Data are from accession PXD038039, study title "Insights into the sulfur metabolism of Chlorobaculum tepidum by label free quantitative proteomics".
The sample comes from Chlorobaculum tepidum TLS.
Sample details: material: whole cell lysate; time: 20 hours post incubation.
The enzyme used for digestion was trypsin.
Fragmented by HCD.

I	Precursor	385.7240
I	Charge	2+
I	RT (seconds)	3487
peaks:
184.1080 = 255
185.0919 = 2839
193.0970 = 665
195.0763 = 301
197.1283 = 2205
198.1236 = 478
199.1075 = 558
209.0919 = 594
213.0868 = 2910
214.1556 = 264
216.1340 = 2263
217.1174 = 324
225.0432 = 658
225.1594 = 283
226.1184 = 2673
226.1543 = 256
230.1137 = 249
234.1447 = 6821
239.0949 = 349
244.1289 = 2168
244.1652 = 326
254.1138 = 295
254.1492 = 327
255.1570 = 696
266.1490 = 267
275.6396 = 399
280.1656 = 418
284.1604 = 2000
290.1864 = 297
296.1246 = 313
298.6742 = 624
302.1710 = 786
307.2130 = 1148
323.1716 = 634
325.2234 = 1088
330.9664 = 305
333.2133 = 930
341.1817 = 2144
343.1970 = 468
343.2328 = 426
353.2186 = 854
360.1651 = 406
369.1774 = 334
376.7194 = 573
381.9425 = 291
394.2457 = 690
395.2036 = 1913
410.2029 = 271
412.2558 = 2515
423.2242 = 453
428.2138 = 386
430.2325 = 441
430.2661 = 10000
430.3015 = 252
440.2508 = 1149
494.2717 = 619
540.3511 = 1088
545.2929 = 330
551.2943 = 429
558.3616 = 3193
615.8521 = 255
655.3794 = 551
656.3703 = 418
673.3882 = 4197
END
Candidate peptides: {"PDKPVSK": 0.98}
Modified residues: none; Elemental formula: C34H59N9O11; Mass error: +0.1 ppm; Share of listed intensity explained: 69%; Bond coverage: 5 of 6; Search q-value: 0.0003; From protein: Large ribosomal subunit protein uL16 (rplP, Q8KAH9); Cleavage: one end was not made by the enzyme; Order taken from the database: S6-K7
Assigned peaks:
a2: 185.0919
b2-18: 195.0763
internal-PV: 197.1283
b2: 213.0868
y2-18: 216.1340
y2-17: 217.1174
internal-KP: 226.1543
y2: 234.1447
internal-DK: 244.1289
internal-PVS-18: 266.1490
internal-PVS: 284.1604
b3-18: 323.1716
internal-KPV: 325.2234
y3: 333.2133
b3: 341.1817
prec-18^2: 376.7194
y4-18: 412.2558
y4: 430.2661
internal-DKPV: 440.2508
y5-18: 540.3511
y5: 558.3616
y6-18: 655.3794
y6: 673.3882